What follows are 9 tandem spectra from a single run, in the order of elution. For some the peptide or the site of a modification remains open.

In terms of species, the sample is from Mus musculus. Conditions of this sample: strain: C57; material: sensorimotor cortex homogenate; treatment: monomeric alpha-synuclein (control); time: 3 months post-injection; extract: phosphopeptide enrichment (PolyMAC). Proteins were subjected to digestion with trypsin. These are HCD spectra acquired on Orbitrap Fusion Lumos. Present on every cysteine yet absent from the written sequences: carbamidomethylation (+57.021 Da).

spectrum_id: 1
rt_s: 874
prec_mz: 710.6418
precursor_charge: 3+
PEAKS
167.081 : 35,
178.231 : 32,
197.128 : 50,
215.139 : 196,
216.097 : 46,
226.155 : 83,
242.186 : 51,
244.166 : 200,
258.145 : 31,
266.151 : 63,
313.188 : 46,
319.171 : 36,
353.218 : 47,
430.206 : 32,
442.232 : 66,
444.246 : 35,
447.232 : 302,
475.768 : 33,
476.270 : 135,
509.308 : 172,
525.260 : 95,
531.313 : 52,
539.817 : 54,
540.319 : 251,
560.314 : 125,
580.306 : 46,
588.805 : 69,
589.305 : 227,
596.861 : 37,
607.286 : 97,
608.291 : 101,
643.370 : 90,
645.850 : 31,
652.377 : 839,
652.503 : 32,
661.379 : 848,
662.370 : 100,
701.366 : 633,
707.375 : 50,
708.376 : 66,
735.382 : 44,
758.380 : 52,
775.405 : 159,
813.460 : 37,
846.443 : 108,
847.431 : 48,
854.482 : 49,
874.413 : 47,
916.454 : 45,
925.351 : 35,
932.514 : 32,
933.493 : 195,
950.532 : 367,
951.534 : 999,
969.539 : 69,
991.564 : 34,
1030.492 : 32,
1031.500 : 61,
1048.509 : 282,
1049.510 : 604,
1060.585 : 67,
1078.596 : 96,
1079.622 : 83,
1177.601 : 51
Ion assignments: 447.232 is y5+, 775.405 is y8+, 560.314 is y6+, 846.443 is y9+, 758.380 is y8-NH3+, 916.454 is y10-NH3+, 319.171 is y3+, 430.206 is y5-NH3+
Possible peptides:
1. S[+79.9663]SSPDKNEGSQSANTIGAGSR, 0.30
2. SSSPDKNEGS[+79.9663]QSANTIGAGSR, 0.20
3. SSS[+79.9663]PDKNEGSQSANTIGAGSR, 0.20
4. SSSPDKNEGSQS[+79.9663]ANTIGAGSR, 0.10
5. something else, 0.20
The fragments leave the site open.

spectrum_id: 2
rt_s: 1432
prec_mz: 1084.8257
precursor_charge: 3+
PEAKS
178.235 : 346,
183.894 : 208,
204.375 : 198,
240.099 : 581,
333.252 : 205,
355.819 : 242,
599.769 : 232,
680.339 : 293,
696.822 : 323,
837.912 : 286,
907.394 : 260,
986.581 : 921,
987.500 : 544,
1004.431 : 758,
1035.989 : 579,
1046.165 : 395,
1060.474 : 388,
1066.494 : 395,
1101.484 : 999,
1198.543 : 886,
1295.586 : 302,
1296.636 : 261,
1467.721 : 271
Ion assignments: 1101.484 is y10+, 1198.543 is y11+, 1004.431 is y9+, 240.099 is b2-NH3+, 696.822 is y13++, 1295.586 is y12+, 599.769 is y11++
Possible peptides:
1. QQSQPTKESS[+79.9663]PPREEAPPPPPPTEDSCAK, 0.30
2. QQSQPTKES[+79.9663]SPPREEAPPPPPPTEDSCAK, 0.10
3. QQS[+79.9663]QPTKESSPPREEAPPPPPPTEDSCAK, 0.10
4. QQSQPT[+79.9663]KESSPPREEAPPPPPPTEDSCAK, 0.05
5. something else, 0.45
The fragments leave the site open.

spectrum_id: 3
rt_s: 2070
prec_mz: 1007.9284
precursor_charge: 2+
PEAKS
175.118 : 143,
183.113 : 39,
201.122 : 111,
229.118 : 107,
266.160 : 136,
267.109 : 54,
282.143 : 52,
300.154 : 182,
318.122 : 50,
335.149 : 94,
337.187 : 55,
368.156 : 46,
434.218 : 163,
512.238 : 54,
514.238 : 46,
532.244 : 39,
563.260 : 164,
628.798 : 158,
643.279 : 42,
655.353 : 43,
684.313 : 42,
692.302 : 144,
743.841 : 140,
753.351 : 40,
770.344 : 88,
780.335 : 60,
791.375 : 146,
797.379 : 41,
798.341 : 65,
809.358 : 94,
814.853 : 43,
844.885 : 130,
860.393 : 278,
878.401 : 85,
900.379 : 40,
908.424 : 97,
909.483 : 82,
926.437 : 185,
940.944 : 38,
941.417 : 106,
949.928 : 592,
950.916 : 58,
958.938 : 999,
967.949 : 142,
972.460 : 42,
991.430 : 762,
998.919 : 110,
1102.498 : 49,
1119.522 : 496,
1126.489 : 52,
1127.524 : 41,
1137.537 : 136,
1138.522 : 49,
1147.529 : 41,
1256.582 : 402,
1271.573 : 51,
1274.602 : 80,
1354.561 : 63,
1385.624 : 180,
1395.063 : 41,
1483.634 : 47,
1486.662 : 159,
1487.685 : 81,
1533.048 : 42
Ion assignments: 958.938 is p-H3PO4++, 991.430 is y8-H3PO4+, 1119.522 is y9-H3PO4+, 1256.582 is y10-H3PO4+, 860.393 is y7-H3PO4+, 926.437 is b8+, 300.154 is b3+, 1385.624 is y11-H3PO4+, 563.260 is y4+, 434.218 is y3+, 1486.662 is y12-H3PO4+, 628.798 is y10-H3PO4++, 791.375 is y6+, 692.302 is y5+, 175.118 is y1+, 743.841 is y12-H3PO4++, 266.160 is internal HK, 844.885 is y14-H3PO4++, 201.122 is a2+, 998.919 is p-H2O++, 229.118 is b2+, 908.424 is b8-H2O+, 809.358 is y13-H3PO4++, 335.149 is y2+, 770.344 is a7+, 798.341 is b7+, 1354.561 is y10+, 780.335 is b7-H2O+, 267.109 is internal EH, 282.143 is b3-H2O+, 318.122 is y2-NH3+, 368.156 is internal TEH, 643.279 is b6-H2O+, 532.244 is b5+
Possible peptides:
1. EVAMTEHKMS[+79.9663]VEEVCR, 0.99
Modifications: phosphorylation on S10
Elemental formula: C78H132N23O31PS3
Theoretical neutral mass: 2013.8359 Da
Error: +3.1 ppm
Intensity explained: 73%
Organism: Mus musculus

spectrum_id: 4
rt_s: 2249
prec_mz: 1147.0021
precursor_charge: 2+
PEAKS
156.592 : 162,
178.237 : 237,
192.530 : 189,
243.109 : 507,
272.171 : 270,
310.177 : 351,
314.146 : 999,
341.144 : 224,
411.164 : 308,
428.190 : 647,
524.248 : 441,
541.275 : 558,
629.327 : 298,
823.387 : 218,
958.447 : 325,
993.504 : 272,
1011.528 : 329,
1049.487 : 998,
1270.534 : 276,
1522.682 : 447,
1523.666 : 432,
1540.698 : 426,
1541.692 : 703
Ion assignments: 314.146 is b3+, 1541.692 is y14-H3PO4+ M+1, 428.190 is b4+, 541.275 is b5+, 243.109 is internal QN, 524.248 is b5-NH3+, 1540.698 is y14-H3PO4+, 310.177 is y2+, 411.164 is b4-NH3+, 629.327 is y5+
Possible peptides:
1. NAQNINPSSSQNS[+79.9663]QNFATYK, 0.45
2. NAQNINPSSS[+79.9663]QNSQNFATYK, 0.15
3. NAQNINPS[+79.9663]SSQNSQNFATYK, 0.10
4. NAQNINPSS[+79.9663]SQNSQNFATYK, 0.10
5. something else, 0.20
The fragments leave the site open.
Organism: Mus musculus

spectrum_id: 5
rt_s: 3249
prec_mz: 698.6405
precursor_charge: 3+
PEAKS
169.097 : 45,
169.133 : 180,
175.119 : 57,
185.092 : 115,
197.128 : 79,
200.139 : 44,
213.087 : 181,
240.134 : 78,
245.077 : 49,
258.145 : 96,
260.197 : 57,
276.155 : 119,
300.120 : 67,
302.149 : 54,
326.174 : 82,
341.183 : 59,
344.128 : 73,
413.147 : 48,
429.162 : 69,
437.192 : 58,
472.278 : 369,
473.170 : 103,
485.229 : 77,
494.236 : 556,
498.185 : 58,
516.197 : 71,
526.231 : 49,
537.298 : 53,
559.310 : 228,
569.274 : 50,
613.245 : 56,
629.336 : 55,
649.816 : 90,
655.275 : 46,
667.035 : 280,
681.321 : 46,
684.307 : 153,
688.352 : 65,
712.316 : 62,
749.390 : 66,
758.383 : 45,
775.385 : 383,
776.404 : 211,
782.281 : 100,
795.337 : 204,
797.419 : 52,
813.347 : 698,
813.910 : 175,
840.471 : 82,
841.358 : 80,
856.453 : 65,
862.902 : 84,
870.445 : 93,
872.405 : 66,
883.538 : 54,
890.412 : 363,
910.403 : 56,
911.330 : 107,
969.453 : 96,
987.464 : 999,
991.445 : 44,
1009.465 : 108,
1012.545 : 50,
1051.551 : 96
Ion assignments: 987.464 is y9+, 813.347 is b8-H3PO4+, 494.236 is y9++, 775.385 is y7+, 472.278 is y4+, 890.412 is y8+, 559.310 is y5+, 213.087 is internal PD, 169.133 is internal PV-CO, 684.307 is b7-H3PO4+, 276.155 is y2+, 185.092 is internal SP, 1009.465 is b10-H3PO4+, 911.330 is b8+, 473.170 is internal PMDE, 782.281 is b7+, 969.453 is y9-H2O+, 258.145 is y2-H2O+, 326.174 is internal EPV, 197.128 is internal PV, 485.229 is y9-H2O++, 344.128 is internal PMD, 516.197 is internal PDSES, 429.162 is internal PDSE, 300.120 is internal PDS, 872.405 is y8-H2O+, 688.352 is y6+, 341.183 is b4-H3PO4+, 437.192 is y8-NH3++, 613.245 is internal PDSESP, 910.403 is b9-H3PO4+, 569.274 is b6-H3PO4+, 245.077 is internal DE
Possible peptides:
1. ASLS[+79.9663]PMDEPVPDSESPVEK, 0.90
2. AS[+79.9663]LSPMDEPVPDSESPVEK, 0.10
The fragments leave the site open.
Modifications: phosphorylation on S4
Elemental formula: C85H137N20O37PS
Theoretical neutral mass: 2092.8912 Da
Error: +4.0 ppm
Intensity explained: 70%
Organism: Mus musculus

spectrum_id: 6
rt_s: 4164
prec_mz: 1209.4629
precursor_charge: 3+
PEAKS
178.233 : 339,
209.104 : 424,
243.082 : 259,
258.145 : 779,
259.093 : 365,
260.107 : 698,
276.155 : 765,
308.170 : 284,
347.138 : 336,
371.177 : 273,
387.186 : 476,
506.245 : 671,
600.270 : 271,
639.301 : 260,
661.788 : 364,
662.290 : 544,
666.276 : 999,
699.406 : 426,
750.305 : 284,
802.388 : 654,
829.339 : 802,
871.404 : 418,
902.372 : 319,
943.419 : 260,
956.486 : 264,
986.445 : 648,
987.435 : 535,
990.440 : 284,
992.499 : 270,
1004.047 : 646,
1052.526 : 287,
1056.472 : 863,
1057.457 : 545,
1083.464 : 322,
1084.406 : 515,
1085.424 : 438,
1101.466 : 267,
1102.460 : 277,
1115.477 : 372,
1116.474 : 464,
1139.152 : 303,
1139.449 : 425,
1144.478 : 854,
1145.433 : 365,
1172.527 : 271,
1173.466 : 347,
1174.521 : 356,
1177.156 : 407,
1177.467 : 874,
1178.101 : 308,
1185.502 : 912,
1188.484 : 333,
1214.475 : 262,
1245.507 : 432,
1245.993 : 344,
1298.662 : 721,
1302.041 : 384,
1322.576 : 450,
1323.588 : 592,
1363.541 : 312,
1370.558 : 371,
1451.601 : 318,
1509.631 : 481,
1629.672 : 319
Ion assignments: 666.276 is y5+, 1185.502 is y9+, 1056.472 is y8+, 829.339 is y6+, 258.145 is y2-H2O+, 276.155 is y2+, 260.107 is b2+, 506.245 is y4+, 802.388 is b7+, 986.445 is b9-H3PO4+, 1323.588 is y10+ M+1, 662.290 is y10++ M+1, 1084.406 is b9+, 387.186 is y3-H2O+, 1116.474 is b10-H3PO4+ M+1, 1322.576 is y10+, 871.404 is b8-H3PO4+, 1115.477 is b10-H3PO4+, 661.788 is y10++, 347.138 is b3+, 243.082 is b2-NH3+
Possible peptides:
1. MQSIARDS[+79.9663]DEGS[+79.9663]EEEFFDAHENLYCTEEK, 0.90
Modifications: phosphorylation on S8 and phosphorylation on S12
Elemental formula: C144H214N38O64P2S2
Theoretical neutral mass: 3625.3576 Da
Error: +2.6 ppm
Intensity explained: 43%
Organism: Mus musculus

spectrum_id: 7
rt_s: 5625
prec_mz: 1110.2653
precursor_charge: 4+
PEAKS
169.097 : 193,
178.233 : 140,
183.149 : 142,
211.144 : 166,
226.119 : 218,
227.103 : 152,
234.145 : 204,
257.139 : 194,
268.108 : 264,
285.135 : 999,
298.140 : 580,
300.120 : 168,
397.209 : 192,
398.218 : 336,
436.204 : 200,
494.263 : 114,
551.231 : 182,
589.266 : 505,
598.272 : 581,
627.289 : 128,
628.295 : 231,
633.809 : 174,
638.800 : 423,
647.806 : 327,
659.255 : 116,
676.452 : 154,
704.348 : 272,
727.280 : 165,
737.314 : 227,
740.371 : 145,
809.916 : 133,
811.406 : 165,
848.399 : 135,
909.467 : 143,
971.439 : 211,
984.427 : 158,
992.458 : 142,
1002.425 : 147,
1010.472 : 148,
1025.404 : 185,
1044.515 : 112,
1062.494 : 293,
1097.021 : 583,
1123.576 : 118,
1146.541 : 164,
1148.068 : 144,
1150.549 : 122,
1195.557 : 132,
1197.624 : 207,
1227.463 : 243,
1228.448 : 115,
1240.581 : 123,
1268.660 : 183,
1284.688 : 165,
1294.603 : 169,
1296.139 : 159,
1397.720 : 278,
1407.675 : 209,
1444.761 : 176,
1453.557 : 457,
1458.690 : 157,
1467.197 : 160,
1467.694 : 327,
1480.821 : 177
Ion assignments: 285.135 is b2+, 598.272 is b10++, 589.266 is b10-H2O++, 1453.557 is y12+, 638.800 is b11-H2O++, 398.218 is b3+, 647.806 is b11++, 1467.694 is y26-H3PO4++ M+1, 704.348 is b12++, 1227.463 is y10+, 737.314 is y6+, 971.439 is b8+, 1407.675 is b12+, 234.145 is y2+, 436.204 is y4+, 257.139 is a2+, 397.209 is b7-H2O++, 1025.404 is y8+, 551.231 is y5+, 1294.603 is b11+, 211.144 is internal LP, 811.406 is b7+, 727.280 is y12++, 1467.197 is y26-H3PO4++, 227.103 is internal PE, 740.371 is b6+, 183.149 is internal LP-CO, 627.289 is b5+
Possible peptides:
1. FHLNDLACHSVLPLLLTSSHHNALLT[+79.9663]PESDCQWDSDSK, 0.25
2. FHLNDLACHSVLPLLLTS[+79.9663]SHHNALLTPESDCQWDSDSK, 0.25
3. FHLNDLACHSVLPLLLT[+79.9663]SSHHNALLTPESDCQWDSDSK, 0.20
4. FHLNDLACHSVLPLLLTSS[+79.9663]HHNALLTPESDCQWDSDSK, 0.20
The fragments leave the site open.
Organism: Mus musculus

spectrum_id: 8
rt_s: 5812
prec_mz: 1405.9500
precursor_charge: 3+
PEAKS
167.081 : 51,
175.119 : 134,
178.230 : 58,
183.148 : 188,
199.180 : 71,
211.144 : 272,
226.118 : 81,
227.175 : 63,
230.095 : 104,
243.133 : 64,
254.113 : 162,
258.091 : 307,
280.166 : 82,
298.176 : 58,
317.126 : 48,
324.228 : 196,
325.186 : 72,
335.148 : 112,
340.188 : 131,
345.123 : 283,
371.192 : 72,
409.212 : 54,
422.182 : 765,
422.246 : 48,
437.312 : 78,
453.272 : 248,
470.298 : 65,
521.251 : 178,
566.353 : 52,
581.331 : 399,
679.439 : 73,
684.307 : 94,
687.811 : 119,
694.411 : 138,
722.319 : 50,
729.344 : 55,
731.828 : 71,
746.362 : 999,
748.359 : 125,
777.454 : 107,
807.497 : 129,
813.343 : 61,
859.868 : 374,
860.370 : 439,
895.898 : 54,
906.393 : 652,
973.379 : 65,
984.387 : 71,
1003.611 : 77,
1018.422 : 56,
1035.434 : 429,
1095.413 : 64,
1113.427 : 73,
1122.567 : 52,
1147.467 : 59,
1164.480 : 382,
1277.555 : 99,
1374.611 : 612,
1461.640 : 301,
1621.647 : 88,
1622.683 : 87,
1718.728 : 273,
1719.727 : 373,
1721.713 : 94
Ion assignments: 746.362 is y6+, 422.182 is y3+, 906.393 is y7+, 1374.611 is y11+, 860.370 is y14++ M+1, 1035.434 is y8+, 581.331 is internal PLLEQ, 1164.480 is y9+, 859.868 is y14++, 1719.727 is y14+ M+1, 258.091 is internal PC, 1461.640 is y12+, 345.123 is internal PCS, 1718.728 is y14+, 211.144 is internal IP, 453.272 is internal PLLE, 324.228 is b3+, 183.148 is internal IP-CO, 521.251 is y4+, 175.119 is y1+, 340.188 is internal PLE, 807.497 is b7+, 687.811 is y11++, 335.148 is y2+, 230.095 is internal PC-CO, 1277.555 is y10+, 280.166 is internal PVT-H2O, 226.118 is internal QP, 437.312 is b4+, 1003.611 is b9+, 679.439 is b6+, 371.192 is internal LEQ, 325.186 is internal QPV, 199.180 is a2+, 243.133 is internal LE, 227.175 is b2+, 298.176 is internal PVT, 722.319 is y12-H2O++
Possible peptides:
1. LIPLLEQPVTEDDS[+79.9663]EEEFFDAPCSPLEECPQVSCR, 0.55
2. LIPLLEQPVT[+79.9663]EDDSEEEFFDAPCSPLEECPQVSCR, 0.45
The fragments leave the site open.
Organism: Mus musculus

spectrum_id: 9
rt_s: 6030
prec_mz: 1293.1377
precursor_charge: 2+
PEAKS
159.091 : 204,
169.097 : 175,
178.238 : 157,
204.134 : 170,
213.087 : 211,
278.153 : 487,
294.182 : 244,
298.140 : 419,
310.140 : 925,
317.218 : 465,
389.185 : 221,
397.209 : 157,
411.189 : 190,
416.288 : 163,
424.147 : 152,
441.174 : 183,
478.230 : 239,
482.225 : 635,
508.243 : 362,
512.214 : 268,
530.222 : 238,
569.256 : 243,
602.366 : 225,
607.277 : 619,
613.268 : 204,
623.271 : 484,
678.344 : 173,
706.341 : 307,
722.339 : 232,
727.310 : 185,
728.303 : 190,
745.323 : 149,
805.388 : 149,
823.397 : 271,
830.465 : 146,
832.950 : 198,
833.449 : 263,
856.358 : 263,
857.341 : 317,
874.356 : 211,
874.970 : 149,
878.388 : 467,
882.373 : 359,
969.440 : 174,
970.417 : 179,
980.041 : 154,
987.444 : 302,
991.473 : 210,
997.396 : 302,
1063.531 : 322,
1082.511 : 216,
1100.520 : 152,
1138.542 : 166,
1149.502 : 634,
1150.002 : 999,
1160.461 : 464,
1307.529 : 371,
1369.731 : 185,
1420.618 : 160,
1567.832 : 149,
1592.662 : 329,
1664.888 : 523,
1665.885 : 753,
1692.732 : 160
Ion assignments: 1665.885 is y15+ M+1, 1664.888 is y15+, 317.218 is y3+, 823.397 is b9-H3PO4+, 512.214 is b6-H2O+, 833.449 is y15++ M+1, 530.222 is b6+, 722.339 is b8-H2O+, 602.366 is y5+, 159.091 is imm(W), 832.950 is y15++, 1369.731 is y12+, 441.174 is b5-H2O+, 204.134 is y2+, 416.288 is y4+, 1567.832 is y14+, 830.465 is y7+
Possible peptides:
1. TGQGDAPLT[+79.9663]PPTPVDLDLDWVLGK, 0.60
2. T[+79.9663]GQGDAPLTPPTPVDLDLDWVLGK, 0.30
The fragments leave the site open.
Organism: Mus musculus